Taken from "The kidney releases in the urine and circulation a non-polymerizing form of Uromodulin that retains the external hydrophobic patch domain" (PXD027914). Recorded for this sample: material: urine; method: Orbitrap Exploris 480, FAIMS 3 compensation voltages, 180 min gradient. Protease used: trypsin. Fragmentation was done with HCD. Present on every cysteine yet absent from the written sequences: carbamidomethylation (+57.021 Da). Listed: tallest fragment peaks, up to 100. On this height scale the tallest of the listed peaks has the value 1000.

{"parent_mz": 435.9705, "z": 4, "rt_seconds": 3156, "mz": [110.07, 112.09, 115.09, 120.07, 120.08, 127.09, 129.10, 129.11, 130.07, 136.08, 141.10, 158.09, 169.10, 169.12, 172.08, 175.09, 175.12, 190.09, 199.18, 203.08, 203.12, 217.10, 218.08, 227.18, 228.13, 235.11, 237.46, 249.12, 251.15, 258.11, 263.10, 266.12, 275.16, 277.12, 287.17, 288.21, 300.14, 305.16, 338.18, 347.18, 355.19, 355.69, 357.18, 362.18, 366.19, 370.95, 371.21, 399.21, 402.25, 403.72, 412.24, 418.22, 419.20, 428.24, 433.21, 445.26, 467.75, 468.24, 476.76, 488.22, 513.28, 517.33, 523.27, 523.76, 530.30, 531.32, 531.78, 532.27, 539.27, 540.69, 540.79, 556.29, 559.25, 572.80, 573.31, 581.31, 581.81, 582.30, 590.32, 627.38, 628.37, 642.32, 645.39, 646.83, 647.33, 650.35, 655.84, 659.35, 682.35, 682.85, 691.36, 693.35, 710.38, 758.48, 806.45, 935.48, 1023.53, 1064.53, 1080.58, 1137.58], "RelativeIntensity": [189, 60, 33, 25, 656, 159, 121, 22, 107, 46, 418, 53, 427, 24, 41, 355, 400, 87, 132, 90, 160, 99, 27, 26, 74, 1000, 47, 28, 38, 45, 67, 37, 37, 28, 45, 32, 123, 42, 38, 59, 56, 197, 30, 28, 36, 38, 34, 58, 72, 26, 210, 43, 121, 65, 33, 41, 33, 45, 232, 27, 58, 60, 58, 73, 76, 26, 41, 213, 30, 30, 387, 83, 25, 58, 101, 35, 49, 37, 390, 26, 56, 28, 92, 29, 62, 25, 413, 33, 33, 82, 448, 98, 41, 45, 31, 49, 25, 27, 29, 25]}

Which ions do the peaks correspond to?
* 175.12 = y1
* 445.26 = y4
* 287.17 = y5^2
* 710.38 = y6
* 355.69 = y6^2
* 237.46 = y6^3
* 412.24 = y7^2
* 275.16 = y7^3
* 476.76 = y8^2
* 540.79 = y9^2
* 590.32 = y10^2
* 655.84 = y11^2
* 691.36 = y12^2
* 263.10 = b2
* 158.09 = y1-NH3
* 428.24 = y4-NH3
* 556.29 = y5-NH3
* 693.35 = y6-NH3
* 347.18 = y6-NH3^2
* 403.72 = y7-NH3^2
* 935.48 = y8-NH3
* 467.75 = y8-H2O^2
* 468.24 = y8-NH3^2
* 531.78 = y9-H2O^2
* 532.27 = y9-NH3^2
* 581.31 = y10-H2O^2
* 581.81 = y10-NH3^2
* 647.33 = y11-NH3^2
* 682.35 = y12-H2O^2
* 682.85 = y12-NH3^2
* 235.11 = a2
* 141.10 = internal-PA-CO
* 169.10 = internal-PA
* 175.09 = internal-AM-CO
* 203.08 = internal-AM
* 228.13 = internal-VQ
* 251.15 = internal-LH
* 258.11 = internal-QE
* 266.12 = internal-HQ
* 300.14 = internal-PAM
* 357.18 = internal-VQE
* 399.21 = internal-PAMV
* 488.22 = internal-MVQE
* 110.07 = H immonium
* 112.09 = R-NH3 immonium
* 120.08 = F immonium
* 129.11 = R immonium

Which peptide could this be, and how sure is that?
DFPAMVQELHQGGRR
Confidence: confident, 99%

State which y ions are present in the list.
y1, y4, y5, y6, y7, y8, y9, y10, y11 and y12.